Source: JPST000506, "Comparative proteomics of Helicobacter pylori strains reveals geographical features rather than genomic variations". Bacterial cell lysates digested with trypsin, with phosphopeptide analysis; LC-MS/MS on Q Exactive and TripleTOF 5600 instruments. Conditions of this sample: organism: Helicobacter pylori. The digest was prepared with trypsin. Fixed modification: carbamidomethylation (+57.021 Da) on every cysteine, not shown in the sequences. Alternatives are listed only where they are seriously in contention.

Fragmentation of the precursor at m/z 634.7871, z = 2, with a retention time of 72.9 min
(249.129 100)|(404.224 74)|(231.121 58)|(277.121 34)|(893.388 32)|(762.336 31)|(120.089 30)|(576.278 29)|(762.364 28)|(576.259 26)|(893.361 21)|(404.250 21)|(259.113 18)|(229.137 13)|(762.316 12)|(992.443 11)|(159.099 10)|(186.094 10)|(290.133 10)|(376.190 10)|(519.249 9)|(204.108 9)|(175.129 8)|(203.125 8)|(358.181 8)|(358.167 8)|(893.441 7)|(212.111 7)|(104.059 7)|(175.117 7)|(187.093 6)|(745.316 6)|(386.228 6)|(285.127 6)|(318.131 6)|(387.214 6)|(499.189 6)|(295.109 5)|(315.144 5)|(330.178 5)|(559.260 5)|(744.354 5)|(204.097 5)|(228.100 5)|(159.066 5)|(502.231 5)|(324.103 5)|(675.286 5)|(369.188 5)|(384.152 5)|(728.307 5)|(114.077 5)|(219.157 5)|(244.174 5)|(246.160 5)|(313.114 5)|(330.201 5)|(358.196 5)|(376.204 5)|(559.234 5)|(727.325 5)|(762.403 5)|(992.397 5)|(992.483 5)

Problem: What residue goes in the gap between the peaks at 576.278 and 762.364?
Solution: Difference 186.086, in line with tryptophan (W) (residue mass 186.079).

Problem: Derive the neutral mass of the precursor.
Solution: 1267.560 Da, where the mass equals 2 times (m/z − 1.00728).

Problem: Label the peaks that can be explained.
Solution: 175.117 y1; 203.125 int VM-CO; 229.137 y2-NH3; 231.121 int VM; 246.160 y2; 249.129 a2; 259.113 b2-H2O; 277.121 b2; 290.133 int MW-CO; 318.131 int MW; 330.178 y3-NH3; 358.181 b3-H2O; 376.190 b3; 386.228 y4-H2O; 387.214 y4-NH3; 404.224 y4; 502.231 y5-NH3; 519.249 y5; 559.260 y6-NH3; 576.278 y6; 675.286 b5-H2O; 744.354 y7-H2O; 745.316 y7-NH3; 762.364 y7; 893.388 y8; 992.443 y9

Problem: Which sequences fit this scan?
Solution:
- EFVMWGDGTAR [confident]

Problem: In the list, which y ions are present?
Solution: y1, y2, y4, y5, y6, y7, y8 and y9.

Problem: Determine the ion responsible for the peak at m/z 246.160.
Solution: The ion y2 gives the peak at m/z 246.160; it corresponds to the last 2 residues (AR), charge 1+.